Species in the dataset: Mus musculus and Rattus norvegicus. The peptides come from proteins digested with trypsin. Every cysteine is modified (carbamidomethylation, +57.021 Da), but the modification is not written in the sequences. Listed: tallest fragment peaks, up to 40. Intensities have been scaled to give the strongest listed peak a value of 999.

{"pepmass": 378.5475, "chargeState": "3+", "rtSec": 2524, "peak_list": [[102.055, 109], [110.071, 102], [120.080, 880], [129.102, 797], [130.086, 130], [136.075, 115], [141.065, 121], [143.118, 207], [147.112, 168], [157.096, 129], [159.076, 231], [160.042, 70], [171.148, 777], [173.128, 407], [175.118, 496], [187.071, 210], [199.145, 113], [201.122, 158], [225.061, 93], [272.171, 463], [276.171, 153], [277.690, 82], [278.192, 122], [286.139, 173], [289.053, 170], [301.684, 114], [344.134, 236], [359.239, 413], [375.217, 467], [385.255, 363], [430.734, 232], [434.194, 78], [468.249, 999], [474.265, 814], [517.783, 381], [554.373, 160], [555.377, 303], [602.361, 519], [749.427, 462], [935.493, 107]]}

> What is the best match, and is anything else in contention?
VVGEFKDALR
Confidence in the match: high
Other contenders: none

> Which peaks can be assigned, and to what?
y8^2	468.249
F immonium	120.080
y4	474.265
internal-VG-CO	129.102
a2	171.148
y5	602.361
y1	175.118
y6^2	375.217
y6	749.427
y3	359.239
y9^2	517.783
y7-H2O^2	430.734
internal-GE-CO	159.076
internal-GE	187.071
internal-VGE	286.139
internal-FK	276.171
internal-VG	157.096
y5^2	301.684
b2	199.145
E immonium	102.055
y8	935.493

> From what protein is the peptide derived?
Autophagy-related protein 101 (Atg101, Q9D8Z6, Mus musculus), residues 79 to 88 (shared; other genes: 1).

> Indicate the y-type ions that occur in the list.
y1, y3, y4, y5, y6, y8 and y9.

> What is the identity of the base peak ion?
At m/z 468.249 the ion is y8^2, which denotes the last 8 residues (GEFKDALR), charge 2+.

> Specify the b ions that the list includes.
b2.